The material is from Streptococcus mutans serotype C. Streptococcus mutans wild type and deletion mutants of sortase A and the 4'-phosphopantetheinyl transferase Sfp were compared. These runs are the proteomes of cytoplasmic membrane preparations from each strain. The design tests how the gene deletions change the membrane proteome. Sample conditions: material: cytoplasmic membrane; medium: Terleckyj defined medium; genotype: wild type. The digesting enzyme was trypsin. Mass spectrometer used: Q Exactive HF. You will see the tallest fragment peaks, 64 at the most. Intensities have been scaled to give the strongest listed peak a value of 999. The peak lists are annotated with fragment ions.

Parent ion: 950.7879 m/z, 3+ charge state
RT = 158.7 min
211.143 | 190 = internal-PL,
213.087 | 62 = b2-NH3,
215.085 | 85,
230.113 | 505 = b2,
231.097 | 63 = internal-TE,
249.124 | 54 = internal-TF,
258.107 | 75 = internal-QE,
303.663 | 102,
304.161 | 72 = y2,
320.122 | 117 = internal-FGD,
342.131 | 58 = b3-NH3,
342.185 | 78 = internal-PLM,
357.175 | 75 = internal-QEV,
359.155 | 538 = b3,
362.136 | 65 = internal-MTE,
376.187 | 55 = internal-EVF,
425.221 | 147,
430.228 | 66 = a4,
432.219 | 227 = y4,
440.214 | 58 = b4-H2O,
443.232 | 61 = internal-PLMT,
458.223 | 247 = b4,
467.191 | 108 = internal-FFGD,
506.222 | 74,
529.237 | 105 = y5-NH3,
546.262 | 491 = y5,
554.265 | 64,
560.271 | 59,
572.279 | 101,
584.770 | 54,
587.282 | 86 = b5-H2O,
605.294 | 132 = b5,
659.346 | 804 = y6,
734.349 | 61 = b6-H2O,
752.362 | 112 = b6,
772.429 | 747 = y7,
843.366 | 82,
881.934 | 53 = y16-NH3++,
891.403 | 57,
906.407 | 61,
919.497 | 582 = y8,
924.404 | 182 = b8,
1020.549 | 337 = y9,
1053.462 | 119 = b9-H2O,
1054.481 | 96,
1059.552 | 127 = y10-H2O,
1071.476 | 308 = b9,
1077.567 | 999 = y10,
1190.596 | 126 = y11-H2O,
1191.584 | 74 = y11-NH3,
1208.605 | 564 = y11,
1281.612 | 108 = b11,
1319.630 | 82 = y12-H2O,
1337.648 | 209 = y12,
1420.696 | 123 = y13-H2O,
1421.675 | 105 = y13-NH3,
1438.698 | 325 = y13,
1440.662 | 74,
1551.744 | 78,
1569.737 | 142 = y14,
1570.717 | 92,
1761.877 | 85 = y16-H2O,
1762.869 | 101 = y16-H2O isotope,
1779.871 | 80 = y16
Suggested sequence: TQEVFFGDFPLMTEMGTFIINGAER
How sure: 99%
Close rivals: none
Chemical formula: C129H192N30O39S2
Monoisotopic mass: 2849.3404 Da
Precursor error: +0.5 ppm
Matched intensity: 89%
Source protein: DNA-directed RNA polymerase subunit beta (rpoB, Q8DS46)
Residues: 108-132
Species: Streptococcus mutans